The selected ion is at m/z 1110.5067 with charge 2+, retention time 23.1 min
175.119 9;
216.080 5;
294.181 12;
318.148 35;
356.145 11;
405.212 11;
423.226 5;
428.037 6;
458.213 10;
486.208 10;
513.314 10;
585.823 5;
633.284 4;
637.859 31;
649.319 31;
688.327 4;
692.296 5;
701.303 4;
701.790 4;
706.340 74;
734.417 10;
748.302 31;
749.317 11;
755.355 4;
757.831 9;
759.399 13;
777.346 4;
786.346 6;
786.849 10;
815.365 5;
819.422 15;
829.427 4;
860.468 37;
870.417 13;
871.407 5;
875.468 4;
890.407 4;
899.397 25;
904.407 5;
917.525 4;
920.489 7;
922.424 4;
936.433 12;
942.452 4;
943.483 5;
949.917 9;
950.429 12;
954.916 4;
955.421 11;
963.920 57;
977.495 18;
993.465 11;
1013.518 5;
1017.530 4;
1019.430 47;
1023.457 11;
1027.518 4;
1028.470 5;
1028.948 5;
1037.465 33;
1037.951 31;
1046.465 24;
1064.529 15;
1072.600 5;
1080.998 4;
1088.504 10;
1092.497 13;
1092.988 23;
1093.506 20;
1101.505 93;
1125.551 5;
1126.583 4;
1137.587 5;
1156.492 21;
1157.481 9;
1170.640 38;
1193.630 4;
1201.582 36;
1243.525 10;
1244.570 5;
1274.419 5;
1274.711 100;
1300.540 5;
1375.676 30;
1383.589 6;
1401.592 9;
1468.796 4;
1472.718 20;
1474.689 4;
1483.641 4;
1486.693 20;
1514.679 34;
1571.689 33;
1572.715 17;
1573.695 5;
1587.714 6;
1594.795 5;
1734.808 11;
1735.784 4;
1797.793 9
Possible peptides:
#1 SFNHFDRDHSGTLGPEEFK	0.99
Chemical formula: C98H138N28O32 | Precursor mass error: -2.0 ppm | Bonds covered: 16 of 18 | Precursor neutral mass: 2218.999 Da | Residues whose order the peaks leave open: S1-F2, P15-E16
Peak annotations: 294.181 [y2 +FK], 423.226 [y3 +E], 649.319 [y5 +PE], 706.340 [y6 +G], 819.422 [y7 +L], 920.489 [y8 +T], 977.495 [y9 +G], 1064.529 [y10 +S], 1201.582 [y11 +H], 1472.718 [y13 +RD], 1587.714 [y14 +D], 1734.808 [y15 +F], 936.433 [y16^2 +H], 993.465 [y17^2 +N], 486.208 [b4], 633.284 [b5 +F], 748.302 [b6 +D], 904.407 [b7 +R], 1019.430 [b8 +D], 1156.492 [b9 +H], 1243.525 [b10 +S], 1300.540 [b11 +G], 1401.592 [b12 +T], 701.303 [b12^2], 1514.679 [b13 +L], 757.831 [b13^2], 1571.689 [b14 +G], 786.346 [b14^2], 1797.793 [b16 +PE], 899.397 [b16^2], 963.920 [b17^2 +E], 1037.465 [b18^2 +F], 405.212 [y3-H2O], 688.327 [y6-H2O], 1383.589 [b12-H2O], 692.296 [b12-H2O^2], 749.317 [b13-NH3^2], 777.346 [b14-H2O^2], 890.407 [b16-H2O^2], 954.916 [b17-H2O^2], 955.421 [b17-NH3^2], 1028.470 [b18-H2O^2], 1028.948 [b18-NH3^2], 458.213 [a4], 1101.505 [p-H2O^2], 356.145 [int(PEE)], 786.849 [b14^2 iso1]

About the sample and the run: Source organism: Homo sapiens. Conditions of this sample: run type: fraction series; strain: Hep3B; material: cells; health: hepatocellular carcinoma; method: Q Exactive, data-dependent LC-MS/MS; fraction: fraction 2. Fragmentation type: HCD.